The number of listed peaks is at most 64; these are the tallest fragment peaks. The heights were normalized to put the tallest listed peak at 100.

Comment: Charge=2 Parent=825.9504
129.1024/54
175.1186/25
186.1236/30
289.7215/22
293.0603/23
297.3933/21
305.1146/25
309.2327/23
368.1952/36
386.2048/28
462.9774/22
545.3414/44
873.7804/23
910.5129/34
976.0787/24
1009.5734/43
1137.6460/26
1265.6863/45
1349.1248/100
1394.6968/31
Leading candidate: AGKEQQVEHVTGVLR (0.90)
Calculated mass: 1649.8849 Da
Precursor mass error: +0.8 ppm
Backbone bonds with an ion: 6 of 14
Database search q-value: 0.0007
Residues whose order the peaks leave open: A1-E4, E8-V10, T11-L14
Fragment ions: y(1) = 175.12, y(5) = 545.34, y(8) = 910.51, y(9) = 1009.57, y(10) = 1137.65, y(11) = 1265.69, b(4) = 386.20, b(4)-H2O = 368.20, internal GK = 186.12

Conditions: The material is from Verticillium dahliae JR2. The sample: strain: JR2; material: mycelium; medium: potato dextrose medium; time: 72 h growth; extract: GFP-Trap affinity pull-down. Protease for the digest: trypsin. Spectra were acquired on Q Exactive HF. Note that fragments of known charge are reported as if singly charged.